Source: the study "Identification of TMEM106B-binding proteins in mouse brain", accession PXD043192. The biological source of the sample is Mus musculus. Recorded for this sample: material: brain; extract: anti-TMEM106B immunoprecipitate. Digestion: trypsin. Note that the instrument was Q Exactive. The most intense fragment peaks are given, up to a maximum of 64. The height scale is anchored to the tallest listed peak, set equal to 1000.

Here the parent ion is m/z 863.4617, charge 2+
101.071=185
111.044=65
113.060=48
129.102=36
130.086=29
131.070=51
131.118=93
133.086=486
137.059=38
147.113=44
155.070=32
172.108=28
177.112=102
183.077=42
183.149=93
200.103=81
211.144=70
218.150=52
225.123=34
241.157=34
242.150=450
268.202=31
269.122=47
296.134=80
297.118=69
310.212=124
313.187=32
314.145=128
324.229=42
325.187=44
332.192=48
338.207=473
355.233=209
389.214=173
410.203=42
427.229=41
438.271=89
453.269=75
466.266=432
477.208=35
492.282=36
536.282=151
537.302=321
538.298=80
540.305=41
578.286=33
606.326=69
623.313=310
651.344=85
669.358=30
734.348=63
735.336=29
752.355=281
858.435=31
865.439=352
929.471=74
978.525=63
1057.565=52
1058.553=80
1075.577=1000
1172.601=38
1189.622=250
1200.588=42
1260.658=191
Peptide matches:
  [Gln->pyro-Glu]-QLLQANPILESFGNAK - almost certain, 99%
Monoisotopic mass: 1724.9097 Da
Precursor mass error: -0.5 ppm
Backbone bonds with an ion: 14 of 15
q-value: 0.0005
Protein match: Myosin-10 (Myh10, Q61879)
Location: 217-232
Protein's organism: Mus musculus
Labelled peaks: 1075.577 -> y10; 338.207 -> b3; 242.150 -> int. LQ; 466.266 -> b4; 865.439 -> y8; 537.302 -> b5; 623.313 -> y6; 752.355 -> y7; 1189.622 -> y11; 355.233 -> int. LLQ; 1260.658 -> y12; 101.071 -> Imm-Q; 389.214 -> y4; 536.282 -> y5; 314.145 -> int. QAN; 310.212 -> a3; 183.149 -> int. PI-CO; 438.271 -> a4; 651.344 -> b6; 200.103 -> int. QA; 538.298 -> y10++; 1058.553 -> y10-NH3; 453.269 -> int. PILE; 211.144 -> int. PI; 978.525 -> y9; 734.348 -> y7-H2O; 1057.565 -> y10-H2O; 218.150 -> y2; 332.192 -> y3; 325.187 -> int. NPI; 147.113 -> y1; 324.229 -> int. PIL; 540.305 -> int. PILES; 427.229 -> int. LQAN; 1172.601 -> y11-NH3; 129.102 -> y1-H2O; 225.123 -> b2; 313.187 -> int. LQA; 735.336 -> y7-NH3; 130.086 -> y1-NH3; 172.108 -> int. QA-CO